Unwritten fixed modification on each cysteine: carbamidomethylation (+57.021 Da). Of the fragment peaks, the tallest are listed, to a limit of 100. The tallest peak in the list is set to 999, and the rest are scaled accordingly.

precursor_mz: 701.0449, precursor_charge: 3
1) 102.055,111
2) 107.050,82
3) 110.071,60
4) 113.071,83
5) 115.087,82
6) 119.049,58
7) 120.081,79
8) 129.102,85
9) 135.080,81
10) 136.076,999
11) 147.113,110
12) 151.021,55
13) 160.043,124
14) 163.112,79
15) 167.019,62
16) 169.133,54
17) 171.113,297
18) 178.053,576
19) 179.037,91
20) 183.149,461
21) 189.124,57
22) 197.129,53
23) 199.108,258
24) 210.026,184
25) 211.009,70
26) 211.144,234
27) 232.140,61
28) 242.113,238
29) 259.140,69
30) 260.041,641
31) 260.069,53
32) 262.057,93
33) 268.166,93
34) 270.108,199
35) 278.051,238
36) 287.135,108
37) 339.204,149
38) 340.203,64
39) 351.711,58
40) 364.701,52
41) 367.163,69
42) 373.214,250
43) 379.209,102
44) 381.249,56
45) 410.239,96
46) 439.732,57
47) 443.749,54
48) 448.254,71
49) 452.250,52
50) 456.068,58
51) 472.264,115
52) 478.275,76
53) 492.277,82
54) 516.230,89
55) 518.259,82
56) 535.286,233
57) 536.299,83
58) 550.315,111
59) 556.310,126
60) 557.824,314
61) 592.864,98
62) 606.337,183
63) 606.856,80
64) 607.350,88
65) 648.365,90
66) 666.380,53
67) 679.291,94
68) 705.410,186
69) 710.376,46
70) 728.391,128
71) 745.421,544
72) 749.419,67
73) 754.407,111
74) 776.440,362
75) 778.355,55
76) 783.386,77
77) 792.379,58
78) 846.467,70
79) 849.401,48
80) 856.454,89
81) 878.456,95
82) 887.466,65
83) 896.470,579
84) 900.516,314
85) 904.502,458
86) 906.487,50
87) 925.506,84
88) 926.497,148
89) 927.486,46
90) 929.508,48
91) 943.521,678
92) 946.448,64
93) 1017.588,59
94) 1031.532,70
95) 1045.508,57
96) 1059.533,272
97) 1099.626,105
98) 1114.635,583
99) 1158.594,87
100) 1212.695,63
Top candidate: LPVAPSTTEYVPTPISGSR[Deamidated]K, high, 90%
Monoisotopic mass: 2100.1103 Da
Mass error: +1.2 ppm
Share of listed intensity explained: 40%
Precursor neutral mass: 2100.113 Da
Ion assignments:
102.055	immonium E
129.102	y1-H2O
136.076	immonium Y
147.113	y1
183.149	a2
211.144	b2
259.140	y5-H2O++
268.166	PVA internal
364.701	y7-NH3++
373.214	y7++
381.249	b4
448.254	y4
452.250	PVAPS internal
472.264	y9++
516.230	PSTTE internal
518.259	y5-NH3
535.286	y5
648.365	y6
666.380	b7
679.291	PSTTEY internal
728.391	y7-NH3
745.421	y7
749.419	b8-H2O
846.467	y8
878.456	b9-H2O
896.470	b9
925.506	y9-H2O
926.497	y9-NH3
943.521	y9
1059.533	b10
1158.594	b11

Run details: The enzyme used for digestion was trypsin. Recorded with HCD fragmentation (instrument: Q Exactive).